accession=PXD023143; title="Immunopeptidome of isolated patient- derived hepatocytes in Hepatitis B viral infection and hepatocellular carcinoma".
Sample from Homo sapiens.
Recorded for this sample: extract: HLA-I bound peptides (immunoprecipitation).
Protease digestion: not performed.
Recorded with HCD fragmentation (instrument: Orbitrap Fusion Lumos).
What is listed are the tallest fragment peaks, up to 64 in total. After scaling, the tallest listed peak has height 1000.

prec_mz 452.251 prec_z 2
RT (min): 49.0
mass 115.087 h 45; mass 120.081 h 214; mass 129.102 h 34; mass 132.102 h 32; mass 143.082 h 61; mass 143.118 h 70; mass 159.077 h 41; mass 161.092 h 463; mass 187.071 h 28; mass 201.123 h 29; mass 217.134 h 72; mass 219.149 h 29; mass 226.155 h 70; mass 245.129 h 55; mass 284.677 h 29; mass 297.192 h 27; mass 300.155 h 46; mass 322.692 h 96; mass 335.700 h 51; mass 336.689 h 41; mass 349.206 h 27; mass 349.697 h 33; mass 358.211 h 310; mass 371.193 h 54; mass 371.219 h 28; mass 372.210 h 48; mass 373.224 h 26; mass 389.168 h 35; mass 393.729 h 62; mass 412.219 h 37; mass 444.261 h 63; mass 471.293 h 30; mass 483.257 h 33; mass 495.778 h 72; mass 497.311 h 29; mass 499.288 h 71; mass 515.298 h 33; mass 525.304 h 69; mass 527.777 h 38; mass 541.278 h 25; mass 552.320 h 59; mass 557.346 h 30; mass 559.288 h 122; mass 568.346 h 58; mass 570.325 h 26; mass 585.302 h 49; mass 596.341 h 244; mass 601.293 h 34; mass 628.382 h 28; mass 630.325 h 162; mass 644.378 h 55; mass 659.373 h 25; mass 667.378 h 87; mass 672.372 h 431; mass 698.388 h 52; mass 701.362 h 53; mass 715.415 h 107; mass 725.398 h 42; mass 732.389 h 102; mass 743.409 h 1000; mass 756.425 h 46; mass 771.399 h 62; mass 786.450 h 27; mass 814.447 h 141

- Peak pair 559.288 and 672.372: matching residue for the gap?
  The observed gap, 113.084, agrees with the residue mass of leucine or isoleucine (L/I), 113.084.

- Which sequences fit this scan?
  FPKADLAAA (confident, 99%)

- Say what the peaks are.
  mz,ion
161.092,y2 +AA
659.373,y7
756.425,y8 +P
245.129,b2 +FP
373.224,b3 +K
444.261,b4 +A
559.288,b5 +D
672.372,b6 +L
336.689,b6 2+
743.409,b7 +A
372.210,b7 2+
814.447,b8 +A
143.082,y2-H2O
541.278,b5-H2O
725.398,b7-H2O
217.134,a2
644.378,a6
715.415,a7
786.450,a8
159.077,int(AD-CO)
187.071,int(AD)
226.155,int(PK)
297.192,int(PKA)
300.155,int(ADL)
371.193,int(ADLA)
412.219,int(PKAD)
525.304,int(PKADL)
596.341,int(PKADLA)
120.081,imm(F)

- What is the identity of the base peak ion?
  Ion b7 is the peak at m/z 743.409: the first 7 residues (FPKADLA), charge 1+.